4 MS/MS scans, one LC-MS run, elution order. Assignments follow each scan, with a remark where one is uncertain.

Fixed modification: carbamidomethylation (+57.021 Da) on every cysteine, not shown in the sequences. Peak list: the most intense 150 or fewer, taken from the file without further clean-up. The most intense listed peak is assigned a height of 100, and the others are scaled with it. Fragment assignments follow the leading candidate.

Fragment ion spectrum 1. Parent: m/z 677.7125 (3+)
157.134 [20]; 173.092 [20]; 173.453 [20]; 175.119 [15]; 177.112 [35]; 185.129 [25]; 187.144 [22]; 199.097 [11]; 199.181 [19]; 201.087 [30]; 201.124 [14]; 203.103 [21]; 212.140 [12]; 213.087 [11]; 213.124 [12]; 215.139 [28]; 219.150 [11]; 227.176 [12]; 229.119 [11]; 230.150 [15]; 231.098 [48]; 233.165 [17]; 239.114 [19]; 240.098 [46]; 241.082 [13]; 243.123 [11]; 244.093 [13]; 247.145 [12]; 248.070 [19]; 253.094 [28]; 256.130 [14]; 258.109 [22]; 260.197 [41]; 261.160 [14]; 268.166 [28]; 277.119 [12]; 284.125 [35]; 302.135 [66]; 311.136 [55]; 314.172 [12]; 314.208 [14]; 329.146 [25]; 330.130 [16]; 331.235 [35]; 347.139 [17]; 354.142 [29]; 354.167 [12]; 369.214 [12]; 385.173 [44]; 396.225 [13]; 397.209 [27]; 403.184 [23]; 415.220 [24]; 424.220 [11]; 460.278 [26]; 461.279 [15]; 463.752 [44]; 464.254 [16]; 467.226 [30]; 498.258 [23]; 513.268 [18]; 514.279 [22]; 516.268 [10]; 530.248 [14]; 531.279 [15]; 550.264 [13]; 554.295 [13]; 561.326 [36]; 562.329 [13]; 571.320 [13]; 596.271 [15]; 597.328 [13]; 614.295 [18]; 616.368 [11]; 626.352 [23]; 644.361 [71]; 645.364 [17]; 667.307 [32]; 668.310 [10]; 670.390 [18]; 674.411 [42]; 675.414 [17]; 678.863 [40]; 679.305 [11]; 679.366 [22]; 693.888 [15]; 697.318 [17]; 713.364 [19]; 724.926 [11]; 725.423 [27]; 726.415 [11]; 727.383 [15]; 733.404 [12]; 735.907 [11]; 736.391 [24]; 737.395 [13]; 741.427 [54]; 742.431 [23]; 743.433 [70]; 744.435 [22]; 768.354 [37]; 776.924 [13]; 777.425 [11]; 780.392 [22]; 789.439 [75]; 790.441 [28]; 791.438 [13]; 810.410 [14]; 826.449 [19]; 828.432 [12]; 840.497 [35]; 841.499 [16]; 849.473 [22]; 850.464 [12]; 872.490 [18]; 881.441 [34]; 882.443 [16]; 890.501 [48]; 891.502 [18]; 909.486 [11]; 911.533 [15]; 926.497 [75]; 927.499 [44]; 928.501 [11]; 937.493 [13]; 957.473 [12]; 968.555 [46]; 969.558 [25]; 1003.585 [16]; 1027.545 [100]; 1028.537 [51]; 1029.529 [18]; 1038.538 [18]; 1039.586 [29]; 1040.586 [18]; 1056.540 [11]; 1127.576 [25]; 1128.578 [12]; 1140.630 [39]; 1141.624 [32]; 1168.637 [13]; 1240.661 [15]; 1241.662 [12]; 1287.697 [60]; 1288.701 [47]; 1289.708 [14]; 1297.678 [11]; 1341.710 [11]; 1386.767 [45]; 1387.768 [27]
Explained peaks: y(9)+ (1027.545) | y(7)+ (789.439) | y(8)+ (926.497) | b(6)+ (644.361) | b(7)+ (743.433) | internal-TEA (302.135) | y(11)+ (1287.697) | y(13)-H2O++ (741.427) | b(8)+ (890.501) | y(11)+ isotope (1288.701) | y(12)+ (1386.767) | y(8)++ (463.752) | y(8)+ isotope (927.499) | y(6)+ (674.411) | y(2)+ (260.197) | y(10)+ (1140.630) | y(5)+ (561.326) | internal-TEA-H2O (284.125) | y(3)+ (331.235) | y(10)+ isotope (1141.624) | internal-ITHD (467.226) | internal-THD (354.142) | y(7)+ isotope (790.441) | y(12)+ isotope (1387.768) | b(7)-H2O+ (725.423) | y(4)+ (460.278) | internal-EATI (415.220) | internal-TEAT (403.184) | b(6)-H2O+ (626.352) | y(9)++ (514.279) | b(7)+ isotope (744.435) | b(5)-H2O+ (513.268) | b(8)-H2O+ (872.490) | b(8)+ isotope (891.502) | y(6)+ isotope (675.414) | b(6)+ isotope (645.364) | b(9)+ (1003.585) | y(8)++ isotope (464.254) | internal-TIVF (461.279) | y(12)++ (693.888) | b(5)+ (531.279) | b(2)+ (230.150) | y(11)+ 2nd isotope (1289.708) | y(3)-NH3+ (314.208) | y(7)+ 2nd isotope (791.438) | y(5)+ isotope (562.329) | b(14)-H2O++ (776.924) | b(6)-NH3++ (314.172) | b(2)-NH3+ (213.124) | b(2)-H2O+ (212.140) | b(14)-H2O++ isotope (777.425) | y(8)+ 2nd isotope (928.501) | a(6)+ (616.368)
Call: KTEATIVFITHDITEALK as its M+1 isotope, 0.99
Modifications: none

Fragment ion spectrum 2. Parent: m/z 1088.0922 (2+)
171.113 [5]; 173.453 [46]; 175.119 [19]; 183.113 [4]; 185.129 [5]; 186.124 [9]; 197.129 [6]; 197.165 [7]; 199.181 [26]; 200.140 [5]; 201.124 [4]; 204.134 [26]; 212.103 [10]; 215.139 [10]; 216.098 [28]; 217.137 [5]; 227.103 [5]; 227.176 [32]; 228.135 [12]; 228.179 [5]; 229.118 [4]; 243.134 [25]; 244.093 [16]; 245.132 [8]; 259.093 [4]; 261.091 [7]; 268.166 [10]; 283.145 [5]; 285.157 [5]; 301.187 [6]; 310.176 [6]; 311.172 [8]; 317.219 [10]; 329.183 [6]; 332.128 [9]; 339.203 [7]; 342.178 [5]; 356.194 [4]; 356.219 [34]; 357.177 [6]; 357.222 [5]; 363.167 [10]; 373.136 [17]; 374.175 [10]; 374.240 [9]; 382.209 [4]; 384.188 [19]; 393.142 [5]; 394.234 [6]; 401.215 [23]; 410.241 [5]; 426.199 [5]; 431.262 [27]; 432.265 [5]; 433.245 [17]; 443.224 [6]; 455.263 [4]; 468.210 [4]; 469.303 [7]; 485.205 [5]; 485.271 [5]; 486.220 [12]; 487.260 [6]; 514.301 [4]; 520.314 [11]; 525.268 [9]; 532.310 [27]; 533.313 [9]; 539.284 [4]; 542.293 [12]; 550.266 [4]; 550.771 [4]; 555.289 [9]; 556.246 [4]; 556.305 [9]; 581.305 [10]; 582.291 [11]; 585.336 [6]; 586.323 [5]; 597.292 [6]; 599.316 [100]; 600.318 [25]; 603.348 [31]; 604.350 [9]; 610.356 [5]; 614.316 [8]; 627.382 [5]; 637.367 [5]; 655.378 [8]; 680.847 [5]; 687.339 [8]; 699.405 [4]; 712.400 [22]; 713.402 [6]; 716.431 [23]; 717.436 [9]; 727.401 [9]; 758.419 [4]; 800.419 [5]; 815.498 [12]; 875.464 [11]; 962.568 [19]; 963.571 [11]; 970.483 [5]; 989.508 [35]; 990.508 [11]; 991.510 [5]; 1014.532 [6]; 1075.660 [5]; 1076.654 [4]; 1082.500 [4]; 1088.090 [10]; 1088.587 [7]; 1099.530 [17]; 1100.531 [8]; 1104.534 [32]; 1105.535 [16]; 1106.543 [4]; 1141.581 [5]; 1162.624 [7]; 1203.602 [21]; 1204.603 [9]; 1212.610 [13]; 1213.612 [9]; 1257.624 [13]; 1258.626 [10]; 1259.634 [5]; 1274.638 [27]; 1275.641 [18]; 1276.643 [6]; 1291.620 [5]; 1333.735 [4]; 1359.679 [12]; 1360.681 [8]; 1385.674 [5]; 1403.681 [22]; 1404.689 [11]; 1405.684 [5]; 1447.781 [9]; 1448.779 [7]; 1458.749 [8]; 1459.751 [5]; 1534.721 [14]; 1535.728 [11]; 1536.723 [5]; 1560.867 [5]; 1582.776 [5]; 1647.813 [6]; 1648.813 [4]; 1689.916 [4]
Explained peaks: y(7)+ (603.348) | internal-TGG (216.098) | y(5)+ (431.262) | y(6)+ (532.310) | y(2)+ (204.134) | y(8)+ (716.431) | y(10)+ (962.568) | b(9)+ (1099.530) | internal-NEE (373.136) | b(10)+ (1212.610) | internal-INEE (486.220) | y(9)+ (815.498) | internal-GGL (228.135) | b(11)+ (1359.679) | y(10)+ isotope (963.571) | y(3)+ (317.219) | y(4)+ (374.240) | b(10)+ isotope (1213.612) | y(14)+ (1447.781) | y(2)-H2O+ (186.124) | b(6)+ (727.401) | y(7)+ isotope (604.350) | y(6)+ isotope (533.313) | y(8)+ isotope (717.436) | b(11)+ isotope (1360.681) | b(9)+ isotope (1100.531) | b(5)+ (614.316) | b(12)+ (1458.749) | y(14)+ isotope (1448.779) | b(3)-NH3+ (339.203) | y(7)-H2O+ (585.336) | internal-INE (357.177) | internal-TGGL (329.183) | b(5)-NH3+ (597.292) | b(19)++ (1014.532) | y(5)+ isotope (432.265) | b(8)+ (970.483) | y(11)+ (1075.660) | b(12)+ isotope (1459.751) | y(7)-NH3+ (586.323) | y(15)+ (1560.867) | b(4)+ (485.271) | internal-GGLG (285.157) | y(13)+ (1333.735) | y(6)-H2O+ (514.301) | y(8)-NH3+ (699.405) | b(9)-NH3+ (1082.500) | y(11)+ isotope (1076.654) | y(16)+ (1689.916)
Call: KINEELNEEIFVLATGGLGK as its M+1 isotope, 0.99
Modifications: none

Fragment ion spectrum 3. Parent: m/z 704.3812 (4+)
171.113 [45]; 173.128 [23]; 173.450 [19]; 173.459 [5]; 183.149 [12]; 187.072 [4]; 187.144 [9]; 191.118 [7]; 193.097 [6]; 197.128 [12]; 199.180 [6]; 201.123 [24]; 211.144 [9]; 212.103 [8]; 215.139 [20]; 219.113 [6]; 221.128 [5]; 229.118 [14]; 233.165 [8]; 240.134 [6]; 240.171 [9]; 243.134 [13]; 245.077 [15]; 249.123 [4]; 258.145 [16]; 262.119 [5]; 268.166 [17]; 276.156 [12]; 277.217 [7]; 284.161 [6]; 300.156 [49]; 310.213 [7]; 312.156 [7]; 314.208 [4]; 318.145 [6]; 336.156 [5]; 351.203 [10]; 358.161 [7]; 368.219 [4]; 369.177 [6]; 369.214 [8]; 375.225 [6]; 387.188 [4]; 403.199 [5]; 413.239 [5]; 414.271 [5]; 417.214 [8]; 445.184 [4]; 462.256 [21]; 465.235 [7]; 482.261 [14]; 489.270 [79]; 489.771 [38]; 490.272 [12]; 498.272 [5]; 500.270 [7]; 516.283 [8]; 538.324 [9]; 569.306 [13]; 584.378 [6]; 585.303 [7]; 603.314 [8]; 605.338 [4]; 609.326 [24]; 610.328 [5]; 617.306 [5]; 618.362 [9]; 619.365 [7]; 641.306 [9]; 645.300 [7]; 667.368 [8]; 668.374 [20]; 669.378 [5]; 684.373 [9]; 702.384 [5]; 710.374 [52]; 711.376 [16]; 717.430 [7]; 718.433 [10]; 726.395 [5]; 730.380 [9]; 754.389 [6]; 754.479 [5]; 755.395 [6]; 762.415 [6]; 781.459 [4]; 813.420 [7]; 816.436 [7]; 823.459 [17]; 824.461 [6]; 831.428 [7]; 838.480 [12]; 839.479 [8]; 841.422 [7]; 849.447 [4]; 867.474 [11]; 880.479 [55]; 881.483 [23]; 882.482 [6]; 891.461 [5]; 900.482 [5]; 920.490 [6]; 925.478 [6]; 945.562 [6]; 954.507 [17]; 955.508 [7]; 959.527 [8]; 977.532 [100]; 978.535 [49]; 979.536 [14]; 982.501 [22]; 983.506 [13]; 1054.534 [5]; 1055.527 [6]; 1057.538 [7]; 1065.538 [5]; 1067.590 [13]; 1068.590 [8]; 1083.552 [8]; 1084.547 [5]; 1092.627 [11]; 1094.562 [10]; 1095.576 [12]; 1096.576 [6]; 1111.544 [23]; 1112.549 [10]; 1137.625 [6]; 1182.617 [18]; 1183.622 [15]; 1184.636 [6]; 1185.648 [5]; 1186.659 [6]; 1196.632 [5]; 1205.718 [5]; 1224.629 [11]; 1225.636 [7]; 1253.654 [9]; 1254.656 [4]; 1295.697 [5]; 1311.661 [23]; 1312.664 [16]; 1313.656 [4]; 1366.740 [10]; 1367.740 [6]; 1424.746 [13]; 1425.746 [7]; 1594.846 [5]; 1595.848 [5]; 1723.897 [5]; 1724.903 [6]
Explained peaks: y(9)+ (977.532) | y(9)++ (489.270) | y(8)+ (880.479) | y(6)+ (710.374) | b(3)+ (300.156) | y(9)+ isotope (978.535) | b(2)+ (171.113) | y(9)++ isotope (489.771) | internal-IS (201.123) | y(5)+ (609.326) | internal-IS-CO (173.128) | y(8)+ isotope (881.483) | y(4)+ (462.256) | internal-PVIIDE isotope (668.374) | internal-IT (215.139) | internal-IPG (268.166) | y(7)+ (823.459) | y(2)-H2O+ (258.145) | y(6)+ isotope (711.376) | internal-DE (245.077) | internal-ID (229.118) | y(9)+ 2nd isotope (979.536) | b(5)-H2O+ (482.261) | internal-LE (243.134) | y(9)++ 2nd isotope (490.272) | y(2)+ (276.156) | internal-IP-CO (183.149) | internal-PV (197.128) | b(13)+ (1366.740) | internal-IT-CO (187.144) | internal-PVIID (538.324) | b(12)+ (1253.654) | internal-IP (211.144) | internal-PGITF (516.283) | internal-PVIIDE (667.368) | internal-PGIT (369.214) | y(9)-H2O+ (959.527) | internal-PGITFS (603.314) | b(10)+ (1057.538) | internal-IDE (358.161) | internal-PVI (310.213) | b(5)+ (500.270) | b(16)+ isotope (1724.903) | y(8)+ 2nd isotope (882.482) | b(13)+ isotope (1367.740) | internal-TFS-H2O (318.145) | y(7)+ isotope (824.461) | y(3)+ (375.225) | b(4)+ (413.239) | b(16)+ (1723.897) | y(5)+ isotope (610.328) | internal-PVIIDE 2nd isotope (669.378) | b(15)+ (1594.846) | internal-TF-CO (221.128) | b(15)+ isotope (1595.848) | internal-TFS (336.156) | internal-TF (249.123) | internal-GYSH (445.184) | internal-ISL (314.208) | b(12)+ isotope (1254.656)
Call: GLEISLGYSHPVIIDEIPGITFSVEK as its M+1 isotope, 0.99
Modifications: none

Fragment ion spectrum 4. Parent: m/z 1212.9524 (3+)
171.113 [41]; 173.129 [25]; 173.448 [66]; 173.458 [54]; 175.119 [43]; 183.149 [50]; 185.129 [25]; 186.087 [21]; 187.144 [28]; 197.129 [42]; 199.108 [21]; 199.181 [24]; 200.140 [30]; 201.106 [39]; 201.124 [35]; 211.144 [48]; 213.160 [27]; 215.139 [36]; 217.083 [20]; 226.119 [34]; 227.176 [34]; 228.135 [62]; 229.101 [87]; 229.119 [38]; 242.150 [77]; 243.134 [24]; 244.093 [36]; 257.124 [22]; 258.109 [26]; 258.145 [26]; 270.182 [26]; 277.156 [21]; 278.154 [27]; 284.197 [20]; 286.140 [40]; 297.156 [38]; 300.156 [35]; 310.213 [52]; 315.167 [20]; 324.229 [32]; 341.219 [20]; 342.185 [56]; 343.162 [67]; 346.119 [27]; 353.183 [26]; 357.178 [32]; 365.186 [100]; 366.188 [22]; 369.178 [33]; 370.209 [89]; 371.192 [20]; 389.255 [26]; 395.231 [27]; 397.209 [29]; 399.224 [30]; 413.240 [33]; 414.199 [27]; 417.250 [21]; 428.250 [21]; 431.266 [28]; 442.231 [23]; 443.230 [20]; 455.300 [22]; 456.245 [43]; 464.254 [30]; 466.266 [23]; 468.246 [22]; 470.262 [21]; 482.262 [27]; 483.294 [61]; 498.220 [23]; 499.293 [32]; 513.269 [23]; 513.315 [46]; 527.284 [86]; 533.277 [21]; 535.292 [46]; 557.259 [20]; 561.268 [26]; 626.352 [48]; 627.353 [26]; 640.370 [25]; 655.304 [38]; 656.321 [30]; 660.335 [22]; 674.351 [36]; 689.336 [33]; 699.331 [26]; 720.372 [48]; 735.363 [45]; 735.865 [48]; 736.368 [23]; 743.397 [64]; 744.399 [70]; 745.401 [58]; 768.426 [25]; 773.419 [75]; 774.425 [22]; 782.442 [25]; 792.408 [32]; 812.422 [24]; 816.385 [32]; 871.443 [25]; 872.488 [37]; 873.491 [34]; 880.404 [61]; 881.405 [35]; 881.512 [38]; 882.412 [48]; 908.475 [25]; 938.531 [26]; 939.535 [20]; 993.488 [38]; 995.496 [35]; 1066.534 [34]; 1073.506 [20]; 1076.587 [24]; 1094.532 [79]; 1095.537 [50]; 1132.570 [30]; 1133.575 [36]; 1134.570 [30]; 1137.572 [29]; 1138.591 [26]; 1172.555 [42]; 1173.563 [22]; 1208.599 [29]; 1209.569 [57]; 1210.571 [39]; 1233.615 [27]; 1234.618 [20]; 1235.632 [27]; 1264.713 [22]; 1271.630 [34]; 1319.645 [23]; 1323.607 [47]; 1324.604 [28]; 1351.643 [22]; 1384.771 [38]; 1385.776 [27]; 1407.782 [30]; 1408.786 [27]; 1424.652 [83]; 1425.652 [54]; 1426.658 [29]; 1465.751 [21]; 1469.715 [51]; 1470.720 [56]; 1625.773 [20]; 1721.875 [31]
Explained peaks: y(3)+ (365.186) | b(3)+ (370.209) | y(13)+ (1424.652) | y(10)+ (1094.532) | b(2)+ (242.150) | internal-DAVG (343.162) | internal-AVG (228.135) | b(4)+ (483.294) | y(8)+ (880.404) | y(11)+ (1209.569) | internal-IPM (342.185) | y(13)+ isotope (1425.652) | y(10)+ isotope (1095.537) | y(7)+ (720.372) | y(12)+ (1323.607) | y(5)+ (535.292) | internal-DAV (286.140) | y(11)+ isotope (1210.571) | b(8)+ (881.512) | y(9)+ (993.488) | internal-VTN-H2O (297.156) | internal-IDA (300.156) | y(8)+ isotope (881.405) | internal-LIDA (413.240) | internal-IEN (357.178) | internal-IDAV (399.224) | b(13)+ (1407.782) | y(31)+++ (1132.570) | y(4)+ (464.254) | y(13)+ 2nd isotope (1426.658) | y(12)+ isotope (1324.604) | internal-GIEN (414.199) | b(13)+ isotope (1408.786) | internal-CGQ (346.119) | y(2)+ (278.154) | b(3)-NH3+ (353.183) | internal-AVS (258.145) | b(9)+ (938.531) | internal-VGI (270.182) | b(7)+ (782.442) | b(4)-NH3+ (466.266) | internal-GQA (257.124) | y(3)+ isotope (366.188) | a(4)+ (455.300) | internal-QLID (470.262) | b(9)+ isotope (939.535) | internal-VTN (315.167) | internal-AVGI (341.219)
Call: LQQLIDAVGIENIPMIYTTVTNN[Deamidated]TICGQAVSMK, 0.70 / LQQLIDAVGIENIPMIYTTVTN[Deamidated]NTICGQAVSMK, 0.25

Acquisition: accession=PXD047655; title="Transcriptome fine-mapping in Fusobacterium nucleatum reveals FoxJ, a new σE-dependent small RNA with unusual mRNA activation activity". Organism(s): Fusobacterium nucleatum subsp. nucleatum ATCC 23726. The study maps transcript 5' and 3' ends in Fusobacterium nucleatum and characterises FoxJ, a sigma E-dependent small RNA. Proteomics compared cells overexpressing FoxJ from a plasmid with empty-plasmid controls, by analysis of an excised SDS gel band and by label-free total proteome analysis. The sample: strain: ATCC 23726; material: cells; genome: NZ_CP028109.1. The protease here was trypsin. Tandem mass spectra were obtained on Orbitrap Fusion by means of HCD fragmentation.